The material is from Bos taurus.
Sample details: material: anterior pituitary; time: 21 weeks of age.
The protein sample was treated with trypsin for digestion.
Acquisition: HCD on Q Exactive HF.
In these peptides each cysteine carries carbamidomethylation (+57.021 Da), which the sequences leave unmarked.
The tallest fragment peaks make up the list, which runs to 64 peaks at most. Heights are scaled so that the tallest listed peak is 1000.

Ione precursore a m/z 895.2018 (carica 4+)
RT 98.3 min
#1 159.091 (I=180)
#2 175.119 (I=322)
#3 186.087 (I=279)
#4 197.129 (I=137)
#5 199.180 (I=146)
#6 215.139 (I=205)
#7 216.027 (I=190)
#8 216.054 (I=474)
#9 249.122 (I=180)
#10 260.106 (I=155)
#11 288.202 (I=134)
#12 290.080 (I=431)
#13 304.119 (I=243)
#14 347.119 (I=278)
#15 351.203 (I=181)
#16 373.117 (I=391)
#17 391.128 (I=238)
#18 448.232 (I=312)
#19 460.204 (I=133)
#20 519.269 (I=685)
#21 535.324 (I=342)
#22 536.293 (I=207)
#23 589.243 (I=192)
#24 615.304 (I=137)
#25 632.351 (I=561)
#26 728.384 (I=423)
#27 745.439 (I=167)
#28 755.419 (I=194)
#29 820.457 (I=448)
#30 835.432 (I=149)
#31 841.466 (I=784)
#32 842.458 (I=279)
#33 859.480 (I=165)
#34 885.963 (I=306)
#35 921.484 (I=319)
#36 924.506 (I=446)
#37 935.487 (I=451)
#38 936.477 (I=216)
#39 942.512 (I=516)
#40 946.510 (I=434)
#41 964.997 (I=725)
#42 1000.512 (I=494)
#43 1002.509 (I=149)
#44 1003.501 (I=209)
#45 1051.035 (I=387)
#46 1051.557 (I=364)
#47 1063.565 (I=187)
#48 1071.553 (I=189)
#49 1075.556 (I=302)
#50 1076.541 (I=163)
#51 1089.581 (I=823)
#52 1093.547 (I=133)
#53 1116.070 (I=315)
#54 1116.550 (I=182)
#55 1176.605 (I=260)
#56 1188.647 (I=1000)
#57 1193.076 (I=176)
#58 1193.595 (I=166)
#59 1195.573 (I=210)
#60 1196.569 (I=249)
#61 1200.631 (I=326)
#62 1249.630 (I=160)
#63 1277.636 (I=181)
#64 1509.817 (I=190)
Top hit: KIEDELITFVCETASATCPLVHKDGIDLAGFK
How sure: very strong, 99%
Formula: C158H253N39O51S2
Theoretical neutral mass: 3576.7844 Da
Precursor mass error: -1.8 ppm
Cleavages seen: 19 of 31
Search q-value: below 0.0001
Taxon: Bos taurus
Precursor neutral mass: 3576.778 Da
Marked peaks: y3 (351.20), y5 (535.32), y8 (820.46), y9 (935.49), y10 (1063.57), y11 (1200.63), y14 (1509.82), y14^2+ (755.42), y15^2+ (835.43), y16^2+ (885.96), y17^2+ (921.48), y18^2+ (965.00), y19^2+ (1000.51), y20^2+ (1051.04), y22^2+ (1195.57), b5 (615.30), b6 (728.38), b7 (841.47), b8 (942.51), b9 (1089.58), b10 (1188.65), b29^3+ (1076.54), y6-H2O (632.35), b8-H2O (924.51), b9-H2O (1071.55), b9-H2O^2+ (536.29), IT-H2O internal (197.13), IT internal (215.14), TF internal (249.12), VC internal (260.11), CE internal (290.08), CET-H2O internal (373.12), CET internal (391.13)